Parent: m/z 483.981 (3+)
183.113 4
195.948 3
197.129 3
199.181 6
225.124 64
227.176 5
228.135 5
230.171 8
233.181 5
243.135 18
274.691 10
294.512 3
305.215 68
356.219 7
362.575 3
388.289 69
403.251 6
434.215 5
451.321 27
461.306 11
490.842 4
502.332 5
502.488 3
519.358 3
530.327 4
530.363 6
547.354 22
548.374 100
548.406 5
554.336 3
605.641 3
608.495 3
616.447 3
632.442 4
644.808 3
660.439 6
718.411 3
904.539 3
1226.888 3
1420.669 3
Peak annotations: 451.321 (y(1)), 548.374 (y(2)), 274.691 (y(2)++), 490.842 (y(3)++), 243.135 (b(2)), 356.219 (b(3)), 530.363 (y(2)-H2O), 225.124 (b(2)-H2O), 199.181 (int(LL-CO)), 227.176 (int(LL)), 228.135 (int(LN)), 519.358 (int(NK(+304.21)-CO)), 547.354 (int(NK(+304.21))), 660.439 (int(LNK(+304.21))), 305.215 (cleaved tag)
Suggested sequence: (+42.01)-SLLNK(+304.21)PK(+304.21) - 0.98
Elemental formula: C54[13C]14H118N12[15N]4O17; Theoretical neutral mass: 1448.9212 Da; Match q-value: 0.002; Protein: Small nuclear ribonucleoprotein Sm D2 (Snrpd2, P62317); Position in protein: 2-8; Protein's organism: Mus musculus; Precursor neutral mass: 1448.921 Da; Order taken from the database: S1-L2

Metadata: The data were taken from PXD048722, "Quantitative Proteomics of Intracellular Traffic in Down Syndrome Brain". In terms of species, the sample is from Mus musculus. Proteins were subjected to digestion with trypsin. Instrument for these spectra: Orbitrap Fusion.